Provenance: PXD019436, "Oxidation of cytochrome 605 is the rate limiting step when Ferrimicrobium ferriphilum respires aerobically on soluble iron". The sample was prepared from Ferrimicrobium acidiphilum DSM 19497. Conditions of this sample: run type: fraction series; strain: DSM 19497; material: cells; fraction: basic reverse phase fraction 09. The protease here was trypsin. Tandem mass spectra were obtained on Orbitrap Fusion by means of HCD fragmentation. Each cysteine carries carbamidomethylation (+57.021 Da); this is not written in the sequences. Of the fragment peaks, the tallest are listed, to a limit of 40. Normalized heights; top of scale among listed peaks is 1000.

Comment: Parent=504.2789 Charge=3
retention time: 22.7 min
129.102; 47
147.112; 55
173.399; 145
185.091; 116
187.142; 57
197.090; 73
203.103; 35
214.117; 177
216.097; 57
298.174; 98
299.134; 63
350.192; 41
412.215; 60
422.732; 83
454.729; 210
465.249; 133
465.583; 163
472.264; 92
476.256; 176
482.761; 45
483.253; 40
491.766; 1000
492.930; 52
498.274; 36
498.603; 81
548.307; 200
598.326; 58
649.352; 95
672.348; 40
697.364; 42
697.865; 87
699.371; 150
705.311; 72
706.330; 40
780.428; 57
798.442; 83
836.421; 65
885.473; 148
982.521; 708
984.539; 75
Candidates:
1. VNTTLPSVTHASGVK	high
Mods: none | Molecular formula: C65H111N19O22 | Monoisotopic mass: 1509.8151 Da | Precursor error: -0.2 ppm | Intensity explained: 70% | Protein match: Membrane protein YdfJ (ydfJ, A0A0D8FVR7) | Location: 488-502 | Taxon: Ferrimicrobium acidiphilum | Precursor neutral mass: 1509.815 Da | Peptide ends: one end was not made by the enzyme | Order not fixed by the main ion series: V1-N2, H10-V14
Peak assignments: y1 at 147.112, y6 at 598.326, y7 at 699.371, y7^2+ at 350.192, y8 at 798.442, y9 at 885.473, y10 at 982.521, y10^2+ at 491.766, y11^2+ at 548.307, y13^2+ at 649.352, b2 at 214.117, y1-H2O at 129.102, y8-H2O at 780.428, y10-H2O^2+ at 482.761, y10-NH3^2+ at 483.253, y14-H2O^2+ at 697.364, y14-NH3^2+ at 697.865, b2-NH3 at 197.090, p-H2O^3+ at 498.274, p-NH3^3+ at 498.603, int PS at 185.091, int TT at 203.103, int NT at 216.097, int LPS at 298.174